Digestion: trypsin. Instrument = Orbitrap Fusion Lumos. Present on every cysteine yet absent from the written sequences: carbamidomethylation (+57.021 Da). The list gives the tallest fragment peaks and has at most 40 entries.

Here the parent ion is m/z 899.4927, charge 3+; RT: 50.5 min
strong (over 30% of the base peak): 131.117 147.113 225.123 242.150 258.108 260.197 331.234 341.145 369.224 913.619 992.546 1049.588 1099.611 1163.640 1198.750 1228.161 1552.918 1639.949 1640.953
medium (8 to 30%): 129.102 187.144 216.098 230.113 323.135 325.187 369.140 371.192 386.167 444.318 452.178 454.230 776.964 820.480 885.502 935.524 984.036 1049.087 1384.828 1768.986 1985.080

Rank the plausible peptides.
IQEGATINTESPAWAVDRLSILALK, almost certain

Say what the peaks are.
242.150 b2
992.546 y18(2+)
1552.918 y14
1228.161 y23(2+)
1049.588 y19(2+)+i
258.108 int. QE
225.123 b2-NH3
1163.640 y22(2+)
260.197 y2
1640.953 y15+i
147.113 y1
913.619 y8
1099.611 y20(2+)
1198.750 y11
1639.949 y15
331.234 y3
776.964 y14(2+)
1049.087 y19(2+)
935.524 y17(2+)
371.192 b3
984.036 y18-NH3(2+)
129.102 y1-H2O
444.318 y4
820.480 y15(2+)
230.113 int. GAT
216.098 int. NT
386.167 int. QEGA
1384.828 y12
1768.986 y16

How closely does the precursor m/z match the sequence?
Error +0.7 ppm vs. calculated m/z 899.4921.